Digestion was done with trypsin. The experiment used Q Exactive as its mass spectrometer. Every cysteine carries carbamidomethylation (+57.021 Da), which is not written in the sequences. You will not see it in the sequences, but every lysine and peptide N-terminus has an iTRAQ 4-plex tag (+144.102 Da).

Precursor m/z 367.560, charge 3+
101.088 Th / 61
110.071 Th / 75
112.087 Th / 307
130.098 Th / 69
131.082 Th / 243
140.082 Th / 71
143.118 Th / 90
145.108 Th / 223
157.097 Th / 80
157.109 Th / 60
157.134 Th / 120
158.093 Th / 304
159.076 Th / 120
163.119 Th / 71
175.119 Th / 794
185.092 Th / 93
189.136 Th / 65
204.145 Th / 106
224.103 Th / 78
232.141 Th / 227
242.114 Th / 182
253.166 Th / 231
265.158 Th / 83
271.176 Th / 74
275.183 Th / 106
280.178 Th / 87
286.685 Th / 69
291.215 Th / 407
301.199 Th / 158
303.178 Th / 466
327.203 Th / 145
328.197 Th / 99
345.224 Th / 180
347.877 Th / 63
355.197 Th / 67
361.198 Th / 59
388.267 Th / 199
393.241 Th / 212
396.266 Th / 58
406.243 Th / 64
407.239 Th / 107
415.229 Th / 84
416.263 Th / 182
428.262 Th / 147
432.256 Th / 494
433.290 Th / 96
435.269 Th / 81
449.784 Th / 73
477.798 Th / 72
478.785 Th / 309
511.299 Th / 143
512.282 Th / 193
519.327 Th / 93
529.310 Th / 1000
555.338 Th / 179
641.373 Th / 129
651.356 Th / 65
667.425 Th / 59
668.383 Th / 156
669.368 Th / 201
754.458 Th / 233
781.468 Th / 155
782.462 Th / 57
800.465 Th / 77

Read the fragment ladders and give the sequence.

The uncharged mass of the precursor at m/z 367.560 (3+) is 1099.658 Da.

Beginning at water plus a proton (19.018), read the y ions from the C-terminus:
y1 175.119: +156.101 = R
y3 345.224: +170.105 = a gap that could be A + V, or G + L/I
y4 432.256: +87.032 = S
y5 529.310: +97.054 = P
From the final y ion to the whole peptide (MH+): 571.36 = a gap that this step does not resolve

For the b series, read from the N-terminus and start from a proton (1.007):
b1 232.141: +231.134 = S with the terminal +144.10
b2 303.178: +71.037 = A
b3 416.263: +113.085 = L/I

The complement of y 529.310 lies 156.10 from b 416.263: R

Together the steps give SALRPS[170.105 Da]R, with each open stretch written as its mass. L = Leu or Ile.

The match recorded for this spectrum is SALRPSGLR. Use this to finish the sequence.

- GL: calculated 170.106, observed 170.105
Peptide mass: 1099.658 Da (calculated).

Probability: 99%
Assigned peaks: 529.310 -> y5 | 175.119 -> y1 | 432.256 -> y4 | 303.178 -> b2 | 112.087 -> imm(R-NH3) | 158.093 -> y1-NH3 | 232.141 -> b1 | 145.108 -> tag ion | 388.267 -> a3 | 512.282 -> y5-NH3 | 416.263 -> b3 | 242.114 -> int(PSG) | 345.224 -> y3 | 555.338 -> b4-NH3 | 668.383 -> y6-NH3 | 781.468 -> y7-NH3 | 511.299 -> y5-H2O | 407.239 -> b7^2 | 275.183 -> a2 | 204.145 -> a1 | 328.197 -> y3-NH3 | 185.092 -> int(PS) | 415.229 -> y4-NH3 | 265.158 -> y5^2 | 435.269 -> y8^2 | 157.097 -> int(PS-CO) | 224.103 -> int(PSG-H2O) | 271.176 -> y2-NH3 | 286.685 -> b4^2 | 355.197 -> int(PSGL) | 157.109 -> y1-H2O